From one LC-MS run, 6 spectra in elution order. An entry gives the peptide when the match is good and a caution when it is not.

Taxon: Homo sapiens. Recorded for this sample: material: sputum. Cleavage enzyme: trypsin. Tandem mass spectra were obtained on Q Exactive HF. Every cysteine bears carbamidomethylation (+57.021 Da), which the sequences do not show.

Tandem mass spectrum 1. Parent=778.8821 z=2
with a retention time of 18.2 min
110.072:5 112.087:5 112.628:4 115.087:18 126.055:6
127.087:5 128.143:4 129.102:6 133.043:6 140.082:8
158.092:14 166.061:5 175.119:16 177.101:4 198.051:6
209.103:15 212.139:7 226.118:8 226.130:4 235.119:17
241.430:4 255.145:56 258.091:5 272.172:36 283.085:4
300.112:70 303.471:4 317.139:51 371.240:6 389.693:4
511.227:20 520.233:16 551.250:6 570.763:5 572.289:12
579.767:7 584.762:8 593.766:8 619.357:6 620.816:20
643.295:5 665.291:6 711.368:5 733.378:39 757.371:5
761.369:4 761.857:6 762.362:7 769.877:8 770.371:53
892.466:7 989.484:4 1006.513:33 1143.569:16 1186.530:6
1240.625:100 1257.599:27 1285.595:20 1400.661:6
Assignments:
110.07 → Imm-H
112.09 → Imm-R-NH3
133.04 → a1
158.09 → y1-NH3
175.12 → y1
235.12 → internal PH
255.15 → y2-NH3
272.17 → y2
300.11 → b2-NH3
317.14 → b2
371.24 → y3
389.69 → b6++
511.23 → b8-H2O++
520.23 → b8++
551.25 → b4
572.29 → y9++
584.76 → b9-H2O++
593.77 → b9++
619.36 → y5
620.82 → y10++
643.30 → b10++
665.29 → b5
761.37 → y6-H2O
762.36 → y6-NH3
769.88 → precursor-H2O++
770.37 → precursor-NH3++
892.47 → y7
989.48 → y8-NH3
1006.51 → y8
1143.57 → y9
1186.53 → b9
1240.63 → y10
1257.60 → a10
1285.60 → b10
Sequence: CRPHNICTFVPR
Chance of being right: 99%
PTMs: only the fixed ones | Molecular formula: C66H105N23O17S2 | Matched intensity: 78% | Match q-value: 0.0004 | Peptide ends: one end was not made by the enzyme

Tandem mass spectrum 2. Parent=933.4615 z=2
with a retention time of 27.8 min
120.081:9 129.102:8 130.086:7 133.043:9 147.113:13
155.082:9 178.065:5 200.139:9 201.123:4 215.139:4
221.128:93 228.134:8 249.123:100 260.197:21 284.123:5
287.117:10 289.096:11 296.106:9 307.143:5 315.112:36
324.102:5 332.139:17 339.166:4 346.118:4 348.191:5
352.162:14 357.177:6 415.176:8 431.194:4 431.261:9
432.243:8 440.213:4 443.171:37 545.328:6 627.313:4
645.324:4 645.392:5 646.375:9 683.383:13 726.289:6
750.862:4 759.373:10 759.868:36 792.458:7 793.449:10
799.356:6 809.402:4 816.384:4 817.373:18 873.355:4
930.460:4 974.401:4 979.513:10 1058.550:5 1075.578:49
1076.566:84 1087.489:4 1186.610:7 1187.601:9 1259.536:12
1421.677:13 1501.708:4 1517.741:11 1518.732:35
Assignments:
120.08 → Imm-F
129.10 → y1-H2O
130.09 → y1-NH3
133.04 → Imm-C(cam)
147.11 → y1
155.08 → internal PG
215.14 → internal TL
221.13 → a2
249.12 → b2
260.20 → y2
284.12 → internal PGE
289.10 → internal CQ
315.11 → internal PGC
346.12 → internal GCQ
348.19 → b3
431.19 → internal PGEF
432.24 → y4
443.17 → internal PGCQ
545.33 → y5
645.32 → internal PGEFTL
646.38 → y6
750.86 → y14-H2O++
759.87 → y14++
793.45 → y7
809.40 → y15++
979.51 → y9
1058.55 → y10-H2O
1076.57 → y10
1186.61 → y11-H2O
1187.60 → y11-NH3
1421.68 → y13
1501.71 → y14-NH3
1518.73 → y14
Sequence: TFVPGCQPGEFTLGN(+0.98)IK
Chance of being right: 95%
PTMs: deamidation on N15 | Molecular formula: C84H128N20O26S | Matched intensity: 69% | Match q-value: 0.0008

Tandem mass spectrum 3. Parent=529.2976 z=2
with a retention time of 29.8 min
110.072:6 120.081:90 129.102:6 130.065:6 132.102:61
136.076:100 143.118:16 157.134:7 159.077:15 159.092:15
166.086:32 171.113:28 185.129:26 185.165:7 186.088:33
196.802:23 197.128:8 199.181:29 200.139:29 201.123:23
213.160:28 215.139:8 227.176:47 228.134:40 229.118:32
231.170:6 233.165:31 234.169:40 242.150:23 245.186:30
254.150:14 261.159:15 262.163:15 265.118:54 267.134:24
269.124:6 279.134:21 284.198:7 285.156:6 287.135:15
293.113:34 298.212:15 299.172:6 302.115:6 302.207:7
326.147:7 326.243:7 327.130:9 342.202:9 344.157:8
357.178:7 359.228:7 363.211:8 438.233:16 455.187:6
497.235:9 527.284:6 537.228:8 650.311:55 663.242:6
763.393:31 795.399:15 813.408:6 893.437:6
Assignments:
132.10 → y1
201.12 → a2
227.18 → y2-H2O
229.12 → b2
245.19 → y2
342.20 → b3
527.28 → b5
795.40 → b8-H2O
813.41 → b8
Sequence: LDIQGTGQLL
Chance of being right: 75%

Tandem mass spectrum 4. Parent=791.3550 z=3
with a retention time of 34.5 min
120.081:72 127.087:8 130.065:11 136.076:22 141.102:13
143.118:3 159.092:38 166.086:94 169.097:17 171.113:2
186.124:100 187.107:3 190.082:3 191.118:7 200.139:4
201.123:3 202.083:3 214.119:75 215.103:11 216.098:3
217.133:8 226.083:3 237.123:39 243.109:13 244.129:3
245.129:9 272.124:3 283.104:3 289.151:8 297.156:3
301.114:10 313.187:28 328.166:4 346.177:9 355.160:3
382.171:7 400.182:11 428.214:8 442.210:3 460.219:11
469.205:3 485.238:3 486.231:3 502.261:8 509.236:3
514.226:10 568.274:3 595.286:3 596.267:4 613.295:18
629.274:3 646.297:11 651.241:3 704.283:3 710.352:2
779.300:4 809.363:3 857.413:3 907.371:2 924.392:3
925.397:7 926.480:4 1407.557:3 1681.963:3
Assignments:
120.08 → Imm-F
136.08 → Imm-Y
143.12 → internal VA-CO
159.09 → Imm-W
166.09 → y1
171.11 → internal VA
186.12 → a2
187.11 → internal VD-CO
202.08 → internal SN
214.12 → b2
215.10 → internal VD
216.10 → internal TN
217.13 → internal PF-CO
237.12 → y2
243.11 → internal NQ
245.13 → internal PF
272.12 → internal VDG
301.11 → internal DGQ
313.19 → b3
328.17 → internal PFT-H2O
346.18 → internal PFT
400.18 → internal VDGQ
428.21 → b4
460.22 → internal PFTN
485.24 → b5
595.29 → b6-H2O
596.27 → b6-NH3
613.30 → b6
646.30 → internal PFTNW
710.35 → b7
809.36 → internal PFTNWY
857.41 → b8
Sequence: NVVDGQPFTNWYDNGSNQVAF
Chance of being right: 90%
PTMs: none | Molecular formula: C106H146N28O35 | Matched intensity: 80% | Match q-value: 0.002 | Peptide ends: one end was not made by the enzyme

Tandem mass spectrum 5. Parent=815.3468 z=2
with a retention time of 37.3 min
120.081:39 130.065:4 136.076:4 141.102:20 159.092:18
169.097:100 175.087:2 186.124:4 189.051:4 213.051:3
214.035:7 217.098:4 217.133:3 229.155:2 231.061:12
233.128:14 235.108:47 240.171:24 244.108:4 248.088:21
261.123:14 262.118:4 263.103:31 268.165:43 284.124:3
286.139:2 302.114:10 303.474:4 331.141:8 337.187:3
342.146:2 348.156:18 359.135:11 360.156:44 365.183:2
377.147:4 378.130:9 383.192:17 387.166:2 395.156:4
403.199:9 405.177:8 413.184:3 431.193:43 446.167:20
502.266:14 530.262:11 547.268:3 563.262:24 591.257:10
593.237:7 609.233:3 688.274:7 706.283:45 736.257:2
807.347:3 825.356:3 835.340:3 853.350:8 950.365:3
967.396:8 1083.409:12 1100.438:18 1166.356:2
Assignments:
120.08 → Imm-F
136.08 → Imm-Y
159.09 → Imm-W
231.06 → y2-NH3
235.11 → a2
248.09 → y2
263.10 → b2
268.17 → internal PAV
331.14 → internal SGW
342.15 → b3-H2O
348.16 → internal PYS
359.14 → internal GWD
360.16 → b3
377.15 → y3-H2O
378.13 → y3-NH3
395.16 → y3
403.20 → a4
405.18 → internal PYSG
413.18 → b4-H2O
431.19 → b4
446.17 → internal SGWD
502.27 → a5
530.26 → b5
591.26 → internal PYSGW
706.28 → internal PYSGWD
736.26 → y6-NH3
1083.41 → y9-NH3
1100.44 → y9
Sequence: DFPAVPYSGWDFND
Chance of being right: 85%
PTMs: none | Molecular formula: C77H96N16O24 | Matched intensity: 61% | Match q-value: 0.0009 | Peptide ends: one end was not made by the enzyme

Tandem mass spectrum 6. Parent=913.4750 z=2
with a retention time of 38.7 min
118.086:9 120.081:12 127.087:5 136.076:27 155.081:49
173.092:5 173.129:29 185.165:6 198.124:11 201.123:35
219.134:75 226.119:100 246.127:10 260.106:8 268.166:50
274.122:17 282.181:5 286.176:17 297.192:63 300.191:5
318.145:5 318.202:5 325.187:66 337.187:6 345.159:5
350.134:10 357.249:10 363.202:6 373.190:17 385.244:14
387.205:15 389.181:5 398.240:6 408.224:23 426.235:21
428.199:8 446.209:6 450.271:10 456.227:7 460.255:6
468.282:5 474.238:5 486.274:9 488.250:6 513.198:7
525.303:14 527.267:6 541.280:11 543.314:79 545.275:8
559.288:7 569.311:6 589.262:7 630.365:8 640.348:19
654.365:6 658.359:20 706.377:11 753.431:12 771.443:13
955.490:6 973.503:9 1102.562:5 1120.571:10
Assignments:
118.09 → y1
120.08 → Imm-F
136.08 → Imm-Y
155.08 → b2-H2O
173.09 → b2
201.12 → y2-H2O
219.13 → y2
226.12 → internal PGA
246.13 → internal CL-CO
260.11 → internal VC
268.17 → b3-H2O
274.12 → internal CL
286.18 → b3
300.19 → y3-H2O
318.15 → internal YPG
318.20 → y3
325.19 → internal PGAV
350.13 → internal SDF
357.25 → a4
373.19 → internal LVC
385.24 → b4
387.21 → internal CLI
389.18 → internal YPGA
426.24 → internal PGAVT
474.24 → internal TLVC
486.27 → internal LVCL
513.20 → internal SDFY
525.30 → y6-H2O
527.27 → b5-H2O
543.31 → y6
545.28 → b5
630.37 → a6
640.35 → b6-H2O
658.36 → b6
706.38 → y7
753.43 → b7-H2O
771.44 → b7
955.49 → b9-H2O
973.50 → b9
1102.56 → b10-H2O
1120.57 → b10
Sequence: ATLVCLISDFYPGAVTV
Chance of being right: 99%
PTMs: only the fixed ones | Molecular formula: C84H132N18O25S | Matched intensity: 77% | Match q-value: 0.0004 | Peptide ends: one end was not made by the enzyme